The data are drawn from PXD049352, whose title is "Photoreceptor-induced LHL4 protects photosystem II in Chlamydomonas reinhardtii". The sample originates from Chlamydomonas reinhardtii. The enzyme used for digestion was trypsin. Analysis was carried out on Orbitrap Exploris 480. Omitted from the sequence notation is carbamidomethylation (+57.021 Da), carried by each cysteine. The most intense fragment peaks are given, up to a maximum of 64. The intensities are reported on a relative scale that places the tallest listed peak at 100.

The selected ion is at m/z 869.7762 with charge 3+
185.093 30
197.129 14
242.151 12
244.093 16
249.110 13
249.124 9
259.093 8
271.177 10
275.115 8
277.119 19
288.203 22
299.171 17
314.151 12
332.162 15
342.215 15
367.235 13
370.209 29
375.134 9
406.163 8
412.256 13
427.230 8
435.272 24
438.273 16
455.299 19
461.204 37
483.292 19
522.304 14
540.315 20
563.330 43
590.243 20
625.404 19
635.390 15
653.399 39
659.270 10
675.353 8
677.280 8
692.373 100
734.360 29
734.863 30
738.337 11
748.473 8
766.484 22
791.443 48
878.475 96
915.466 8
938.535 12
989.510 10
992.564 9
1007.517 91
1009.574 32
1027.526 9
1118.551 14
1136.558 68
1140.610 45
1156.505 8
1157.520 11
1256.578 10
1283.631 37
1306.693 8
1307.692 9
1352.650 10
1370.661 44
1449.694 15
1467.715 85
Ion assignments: y2 = 288.203, y3 = 435.272, y4 = 563.330, y5 = 692.373, y6 = 791.443, y7 = 878.475, y8 = 1007.517, y9 = 1136.558, y10 = 1283.631, y11 = 1370.661, y12 = 1467.715, y12^2 = 734.360, b3 = 242.151, b4 = 299.171, b5 = 370.209, b6 = 483.292, b7 = 540.315, b8 = 653.399, b9 = 766.484, b11 = 938.535, b12 = 1009.574, b13 = 1140.610, y2-17 = 271.177, y5-17 = 675.353, y8-18 = 989.510, y9-18 = 1118.551, y11-18 = 1352.650, y12-18 = 1449.694, b7-18 = 522.304, b8-18 = 635.390, b9-18 = 748.473, b15-18 = 1306.693, a5 = 342.215, a6 = 455.299, a8 = 625.404, PS internal = 185.093, N(+0.98)GA internal = 244.093, FE-28 internal = 249.124, EE internal = 259.093, FE internal = 277.119, PSF-18 internal = 314.151, PSF internal = 332.162, N(+0.98)GAM internal = 375.134, FEE internal = 406.163, PSFE internal = 461.204, PSFEE internal = 590.243, PSFEES internal = 677.280, y12^2 13C = 734.863, b15-18 13C = 1307.692
ID: AGLGAIGLIN(+0.98)GAMPSFEESVEQFIR
Confidence: 0.95
Modified residues: deamidation on N10
Formula: C116H183N29O37S
Explained intensity: 89%
Protein's organism: Chlamydomonas reinhardtii